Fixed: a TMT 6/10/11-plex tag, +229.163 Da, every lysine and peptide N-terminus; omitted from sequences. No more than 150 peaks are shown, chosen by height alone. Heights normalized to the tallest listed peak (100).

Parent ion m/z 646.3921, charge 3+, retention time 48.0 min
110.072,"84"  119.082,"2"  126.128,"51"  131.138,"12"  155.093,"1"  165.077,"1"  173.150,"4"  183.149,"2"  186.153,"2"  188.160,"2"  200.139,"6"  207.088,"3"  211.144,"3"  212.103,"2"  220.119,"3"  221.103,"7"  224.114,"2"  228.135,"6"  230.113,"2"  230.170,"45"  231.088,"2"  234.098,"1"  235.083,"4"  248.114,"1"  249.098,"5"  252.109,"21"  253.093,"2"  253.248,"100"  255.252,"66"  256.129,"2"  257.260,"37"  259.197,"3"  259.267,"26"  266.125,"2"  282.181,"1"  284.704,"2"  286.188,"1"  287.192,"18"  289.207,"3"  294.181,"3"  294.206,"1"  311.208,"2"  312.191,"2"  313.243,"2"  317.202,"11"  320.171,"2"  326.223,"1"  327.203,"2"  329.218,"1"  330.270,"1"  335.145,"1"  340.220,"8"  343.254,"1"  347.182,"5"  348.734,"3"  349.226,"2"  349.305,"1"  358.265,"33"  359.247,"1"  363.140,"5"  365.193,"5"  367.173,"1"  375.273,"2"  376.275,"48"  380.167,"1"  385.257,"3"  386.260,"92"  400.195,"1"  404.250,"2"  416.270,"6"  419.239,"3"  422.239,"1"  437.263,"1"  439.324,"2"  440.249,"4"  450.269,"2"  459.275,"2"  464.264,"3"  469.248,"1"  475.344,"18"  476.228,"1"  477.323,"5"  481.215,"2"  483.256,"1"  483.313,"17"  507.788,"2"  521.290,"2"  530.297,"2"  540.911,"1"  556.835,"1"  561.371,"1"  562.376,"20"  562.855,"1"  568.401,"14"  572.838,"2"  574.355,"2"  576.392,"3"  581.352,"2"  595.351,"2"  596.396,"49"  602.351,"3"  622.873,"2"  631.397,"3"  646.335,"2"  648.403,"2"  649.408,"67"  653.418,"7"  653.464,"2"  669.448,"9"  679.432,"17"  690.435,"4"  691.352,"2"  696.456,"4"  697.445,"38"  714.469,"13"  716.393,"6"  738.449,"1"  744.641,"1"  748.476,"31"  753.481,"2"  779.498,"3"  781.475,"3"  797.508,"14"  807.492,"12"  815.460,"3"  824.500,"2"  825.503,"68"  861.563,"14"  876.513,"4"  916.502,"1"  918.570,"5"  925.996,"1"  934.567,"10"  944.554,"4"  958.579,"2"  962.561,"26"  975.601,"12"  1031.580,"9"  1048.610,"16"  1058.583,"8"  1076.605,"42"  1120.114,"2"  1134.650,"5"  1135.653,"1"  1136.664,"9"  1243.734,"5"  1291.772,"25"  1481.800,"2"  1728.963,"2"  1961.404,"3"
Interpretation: GVPLTQHNLVSSVK [99%]
Monoisotopic mass: 1936.1511 Da; Backbone bonds with an ion: 13 of 13; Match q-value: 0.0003; From protein: Oxalate--CoA ligase (KIW84_012863, A0A9D5GWX9); Location: 186-199; Precursor neutral mass: 1936.154 Da
Peak identities: 110.072 = immonium H, 126.128 = reporter ion, 131.138 = reporter ion, 183.149 = internal PL-28, 200.139 = internal NL-28, 211.144 = internal PL, 212.103 = internal TQ-18, 224.114 = internal HN-28, 228.135 = internal NL, 230.113 = internal TQ, 230.170 = whole tag, 252.109 = internal HN, 259.197 = a1, 266.125 = internal QH, 287.192 = b1, 294.181 = internal PLT-18, 312.191 = internal PLT, 327.203 = internal NLV, 358.265 = a2, 359.247 = y1-17, 365.193 = internal HNL, 367.173 = internal TQH, 376.275 = y1, 380.167 = internal QHN, 386.260 = b2, 440.249 = internal PLTQ, 464.264 = internal HNLV, 475.344 = y2, 481.215 = internal TQHN, 483.313 = b3, 530.297 = b8-17(2+), 556.835 = y8(2+), 562.376 = y3, 568.401 = a4, 595.351 = b9(2+), 596.396 = b4, 631.397 = y4-18, 649.408 = y4, 669.448 = a5, 679.432 = b5-18, 691.352 = internal PLTQHN, 697.445 = b5, 748.476 = y5, 797.508 = a6, 807.492 = b6-18, 825.503 = b6, 861.563 = y6, 934.567 = a7, 944.554 = b7-18, 958.579 = y7-17, 962.561 = b7, 975.601 = y7, 1048.610 = a8, 1076.605 = b8

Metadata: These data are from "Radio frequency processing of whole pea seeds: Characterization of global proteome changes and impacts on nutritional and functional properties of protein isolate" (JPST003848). The analysed material came from Lathyrus oleraceus subsp. oleraceus. Recorded for this sample: material: seed protein isolate. The digest was prepared with trypsin. MS used: Q Exactive.